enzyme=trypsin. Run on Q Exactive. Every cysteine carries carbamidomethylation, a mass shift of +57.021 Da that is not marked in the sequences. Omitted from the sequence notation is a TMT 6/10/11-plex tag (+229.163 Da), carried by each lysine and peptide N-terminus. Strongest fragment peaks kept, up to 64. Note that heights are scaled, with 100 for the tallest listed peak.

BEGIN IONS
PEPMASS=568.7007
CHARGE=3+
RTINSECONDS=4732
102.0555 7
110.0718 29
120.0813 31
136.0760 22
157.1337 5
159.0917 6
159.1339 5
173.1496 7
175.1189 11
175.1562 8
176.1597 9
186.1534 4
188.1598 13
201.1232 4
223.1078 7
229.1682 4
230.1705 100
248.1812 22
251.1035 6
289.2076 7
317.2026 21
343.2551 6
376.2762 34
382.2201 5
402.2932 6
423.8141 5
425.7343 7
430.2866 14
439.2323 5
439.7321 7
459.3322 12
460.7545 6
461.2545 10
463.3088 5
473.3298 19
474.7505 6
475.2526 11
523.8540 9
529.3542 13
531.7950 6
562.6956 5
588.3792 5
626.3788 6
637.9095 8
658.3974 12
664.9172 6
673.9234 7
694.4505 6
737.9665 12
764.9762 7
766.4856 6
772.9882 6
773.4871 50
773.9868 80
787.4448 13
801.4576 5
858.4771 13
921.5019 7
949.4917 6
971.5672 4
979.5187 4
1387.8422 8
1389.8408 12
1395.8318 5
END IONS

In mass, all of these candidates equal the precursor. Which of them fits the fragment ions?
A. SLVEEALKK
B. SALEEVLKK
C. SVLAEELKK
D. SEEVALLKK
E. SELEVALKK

SLVEEALKK, labeled A.

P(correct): 99%
Peak labels:
ion	m/z
y1+ +K	376.2762
y3++ +LK	423.8141
y4++ +A	459.3322
y5++ +E	523.8540
y6++ +E	588.3792
y7++ +V	637.9095
y8++ +L	694.4505
b1+ +S	317.2026
b2+ +L	430.2866
b3+ +V	529.3542
b4+ +E	658.3974
b5+ +E	787.4448
b6+ +A	858.4771
b7+ +L	971.5672
b8++ +K	664.9172
a1+	289.2076
a2+	402.2932
precursor-H2O+++	562.6956
imm(E)	102.0555
tag ion	230.1705